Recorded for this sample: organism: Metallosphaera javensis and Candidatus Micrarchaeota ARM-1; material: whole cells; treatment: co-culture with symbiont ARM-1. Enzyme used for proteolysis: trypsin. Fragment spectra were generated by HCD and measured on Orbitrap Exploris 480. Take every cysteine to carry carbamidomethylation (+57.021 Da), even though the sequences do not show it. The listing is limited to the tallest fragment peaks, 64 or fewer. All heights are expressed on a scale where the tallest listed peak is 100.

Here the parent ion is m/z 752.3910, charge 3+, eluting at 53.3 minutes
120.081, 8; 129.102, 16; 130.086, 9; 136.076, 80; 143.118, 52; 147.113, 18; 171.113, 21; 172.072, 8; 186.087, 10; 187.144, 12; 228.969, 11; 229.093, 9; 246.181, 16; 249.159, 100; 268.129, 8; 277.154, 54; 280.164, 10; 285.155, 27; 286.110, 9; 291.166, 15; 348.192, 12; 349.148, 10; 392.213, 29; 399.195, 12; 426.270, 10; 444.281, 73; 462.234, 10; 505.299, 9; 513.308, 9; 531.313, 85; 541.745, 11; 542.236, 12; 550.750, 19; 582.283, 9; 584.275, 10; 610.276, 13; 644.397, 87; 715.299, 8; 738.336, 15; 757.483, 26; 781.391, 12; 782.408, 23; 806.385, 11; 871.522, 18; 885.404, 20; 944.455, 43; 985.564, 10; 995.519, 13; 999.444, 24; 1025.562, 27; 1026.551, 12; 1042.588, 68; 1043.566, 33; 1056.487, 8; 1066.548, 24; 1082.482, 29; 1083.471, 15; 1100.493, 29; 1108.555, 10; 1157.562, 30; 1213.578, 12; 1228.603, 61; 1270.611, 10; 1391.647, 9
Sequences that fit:
- GLNMGHQFNTLGNNLISPTVK: 99%
Modified residues: none | Molecular formula: C98H159N29O30S | Calculated mass: 2254.1528 Da | Explained intensity: 55% | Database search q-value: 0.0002 | Precursor neutral mass: 2254.151 Da
What each peak is: 644.397 y6, 531.313 y5, 444.281 y4, 1042.588 y10, 143.118 a2, 1100.493 b10, 1082.482 b10-18, 285.155 b3, 1025.562 y10-17, 757.483 y7, 999.444 b9, 171.113 b2, 885.404 b8, 550.750 b10^2+, 147.113 y1, 871.522 y8, 246.181 y2, 129.102 y1-18, 738.336 b7, 1083.471 b10-17, 610.276 b6, 542.236 b10-17^2+, 399.195 int(LGNN), 1213.578 b11, 541.745 b10-18^2+, 806.385 b15^2+, 985.564 y9, 426.270 y4-18, 582.283 a6, 513.308 y5-18, 130.086 y1-17, 229.093 int(NN), 120.081 immonium F, 172.072 int(GN), 268.129 b3-17